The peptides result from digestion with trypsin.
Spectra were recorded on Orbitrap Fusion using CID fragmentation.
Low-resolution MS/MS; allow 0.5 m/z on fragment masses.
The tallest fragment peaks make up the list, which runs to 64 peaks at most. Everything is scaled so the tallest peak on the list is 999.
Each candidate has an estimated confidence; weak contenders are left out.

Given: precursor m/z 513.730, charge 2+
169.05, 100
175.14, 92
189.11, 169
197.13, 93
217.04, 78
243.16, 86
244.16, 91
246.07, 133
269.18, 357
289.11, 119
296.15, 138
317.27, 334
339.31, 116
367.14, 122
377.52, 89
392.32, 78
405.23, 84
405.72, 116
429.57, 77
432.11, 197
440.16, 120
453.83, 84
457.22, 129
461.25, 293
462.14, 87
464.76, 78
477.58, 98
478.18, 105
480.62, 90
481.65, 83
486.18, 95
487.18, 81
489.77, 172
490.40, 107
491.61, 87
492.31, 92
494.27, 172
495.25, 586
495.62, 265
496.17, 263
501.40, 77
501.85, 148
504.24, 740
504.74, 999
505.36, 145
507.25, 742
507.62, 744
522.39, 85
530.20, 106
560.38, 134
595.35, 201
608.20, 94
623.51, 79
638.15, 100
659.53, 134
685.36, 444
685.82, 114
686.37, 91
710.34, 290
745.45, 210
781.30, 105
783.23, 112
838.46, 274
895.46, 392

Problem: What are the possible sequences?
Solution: MGGADTSM(+15.99)LK - confident, 99%

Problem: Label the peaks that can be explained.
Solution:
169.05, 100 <?>
175.14, 92 <?>
189.11, 169 <b(2)>
197.13, 93 <?>
217.04, 78 <?>
243.16, 86 <y(2)-NH3>
244.16, 91 <?>
246.07, 133 <b(3)>
269.18, 357 <?>
289.11, 119 <?>
296.15, 138 <?>
317.27, 334 <b(4)>
339.31, 116 <?>
367.14, 122 <?>
377.52, 89 <?>
392.32, 78 <?>
405.23, 84 <?>
405.72, 116 <?>
429.57, 77 <?>
432.11, 197 <b(5)>
440.16, 120 <?>
453.83, 84 <?>
457.22, 129 <?>
461.25, 293 <?>
462.14, 87 <?>
464.76, 78 <?>
477.58, 98 <?>
478.18, 105 <?>
480.62, 90 <?>
481.65, 83 <?>
486.18, 95 <?>
487.18, 81 <?>
489.77, 172 <?>
490.40, 107 <?>
491.61, 87 <?>
492.31, 92 <?>
494.27, 172 <y(4)>
495.25, 586 <?>
495.62, 265 <?>
496.17, 263 <?>
501.40, 77 <?>
501.85, 148 <?>
504.24, 740 <?>
504.74, 999 <parent-H2O^2>
505.36, 145 <?>
507.25, 742 <?>
507.62, 744 <?>
522.39, 85 <?>
530.20, 106 <?>
560.38, 134 <?>
595.35, 201 <y(5)>
608.20, 94 <?>
623.51, 79 <?>
638.15, 100 <?>
659.53, 134 <?>
685.36, 444 <?>
685.82, 114 <?>
686.37, 91 <?>
710.34, 290 <y(6)>
745.45, 210 <?>
781.30, 105 <y(7)>
783.23, 112 <?>
838.46, 274 <y(8)>
895.46, 392 <y(9)>

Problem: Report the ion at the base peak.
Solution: At m/z 504.74: parent-H2O^2, corresponding to the whole peptide after loss of water.

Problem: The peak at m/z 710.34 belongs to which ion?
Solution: The annotation at m/z 710.34 is y(6), which stands for the last 6 residues (DTSMLK), charge 1+.